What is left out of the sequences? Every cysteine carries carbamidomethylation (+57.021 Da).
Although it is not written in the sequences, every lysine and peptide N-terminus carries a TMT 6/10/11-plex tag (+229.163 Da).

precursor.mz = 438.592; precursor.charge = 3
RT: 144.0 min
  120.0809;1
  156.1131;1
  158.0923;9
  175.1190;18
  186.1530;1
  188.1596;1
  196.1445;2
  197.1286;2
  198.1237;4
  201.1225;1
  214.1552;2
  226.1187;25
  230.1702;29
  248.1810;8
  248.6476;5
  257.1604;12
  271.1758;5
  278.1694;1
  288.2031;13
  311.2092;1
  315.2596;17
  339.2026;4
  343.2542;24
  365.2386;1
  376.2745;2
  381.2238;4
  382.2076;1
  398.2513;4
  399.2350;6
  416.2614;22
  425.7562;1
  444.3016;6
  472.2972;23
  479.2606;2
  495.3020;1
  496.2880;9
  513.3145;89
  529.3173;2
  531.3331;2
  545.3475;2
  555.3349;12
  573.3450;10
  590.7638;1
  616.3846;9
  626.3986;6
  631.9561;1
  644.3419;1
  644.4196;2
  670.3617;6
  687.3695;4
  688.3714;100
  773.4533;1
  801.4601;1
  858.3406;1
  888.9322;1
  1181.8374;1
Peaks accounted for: 158.0923 [y1-NH3] | 175.1190 [y1] | 198.1237 [internal PQ-CO] | 226.1187 [internal PQ] | 230.1702 [whole tag] | 248.6476 [y4-NH3^2] | 257.1604 [y4^2] | 271.1758 [y2-NH3] | 288.2031 [y2] | 315.2596 [a1] | 339.2026 [internal LPQ] | 343.2542 [b1] | 398.2513 [y3-H2O] | 399.2350 [y3-NH3] | 416.2614 [y3] | 444.3016 [a2] | 472.2972 [b2] | 495.3020 [y4-H2O] | 496.2880 [y4-NH3] | 513.3145 [y4] | 545.3475 [a3] | 555.3349 [b3-H2O] | 573.3450 [b3] | 626.3986 [y5] | 670.3617 [b4-H2O] | 688.3714 [b4] | 801.4601 [b5]
Peptide matches: {"IETDLPQIR": "99%"}
Chemical formula: C55[13C]4H101N14[15N]O18; Share of listed intensity explained: 88%; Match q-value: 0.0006; Protein's organism: Homo sapiens; Residues whose order the peaks leave open: none

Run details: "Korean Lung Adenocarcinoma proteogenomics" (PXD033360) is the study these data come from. The sample material stems from Homo sapiens. Conditions of this sample: material: lung tissue; clinical group: never-smoker lung adenocarcinoma without EGFR or ALK alteration; extract: tryptic peptides, high-pH reversed-phase fraction, global proteome; fraction: 9. The proteins had been digested by trypsin. Acquisition: HCD on Q Exactive.